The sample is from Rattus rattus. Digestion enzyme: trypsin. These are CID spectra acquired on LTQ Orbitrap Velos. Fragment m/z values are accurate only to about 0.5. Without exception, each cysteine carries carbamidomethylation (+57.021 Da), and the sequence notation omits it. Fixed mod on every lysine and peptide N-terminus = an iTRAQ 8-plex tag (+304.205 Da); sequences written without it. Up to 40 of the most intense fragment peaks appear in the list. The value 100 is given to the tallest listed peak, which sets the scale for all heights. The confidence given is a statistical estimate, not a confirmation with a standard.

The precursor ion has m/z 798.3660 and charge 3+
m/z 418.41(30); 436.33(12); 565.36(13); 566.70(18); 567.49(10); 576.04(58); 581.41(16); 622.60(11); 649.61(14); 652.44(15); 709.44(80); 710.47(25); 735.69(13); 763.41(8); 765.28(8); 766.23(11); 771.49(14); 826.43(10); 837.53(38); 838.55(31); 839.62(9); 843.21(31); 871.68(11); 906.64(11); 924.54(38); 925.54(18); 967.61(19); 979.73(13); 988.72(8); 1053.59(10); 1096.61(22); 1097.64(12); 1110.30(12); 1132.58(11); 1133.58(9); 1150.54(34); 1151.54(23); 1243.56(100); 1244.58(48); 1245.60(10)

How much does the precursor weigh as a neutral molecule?
2392.076 Da, the result of (m/z minus 1.00728) times 3.

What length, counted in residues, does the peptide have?
A total of 18 residues.

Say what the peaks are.
436.33 [y3 +FNR]; 565.36 [y4 +E]; 652.44 [y5 +S]; 709.44 [y6 +G]; 837.53 [y8 +GA]; 924.54 [y9 +S]; 1053.59 [y10 +E]; 1150.54 [y11 +P]; 576.04 [y11++]; 649.61 [y12++ +M(+15.99)]; 988.72 [y17++]; 418.41 [b1 +I]; 581.41 [b2 +Y]; 967.61 [b5 +QEE]; 1096.61 [b6 +E]; 1243.56 [b7 +M(+15.99)]; 735.69 [b9++ +PE]; 871.68 [b13++]; 1110.30 [b17++]; 763.41 [y7-NH3]; 1132.58 [y11-H2O]; 843.21 [b12++ or y15++]; 979.73 [b15++ or y17-H2O++]; 710.47 [y6 isotope]; 925.54 [y9 isotope]; 1097.64 [b6 isotope]; 1133.58 [y11-H2O isotope]; 1151.54 [y11 isotope]; 1244.58 [b7 isotope]

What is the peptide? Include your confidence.
IYQEEEM(+15.99)PESGAGSEFNR [very strong, 99%]

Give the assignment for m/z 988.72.
The signal at m/z 988.72 is annotated y17++: the last 17 residues (YQEEEMPESGAGSEFNR), charge 2+.

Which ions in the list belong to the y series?
y3, y4, y5, y6, y8, y9, y10, y11, y12 and y17.

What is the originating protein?
General transcription factor IIF subunit 1 (Gtf2f1, Q6AY96, Rattus norvegicus), residues 56 to 73.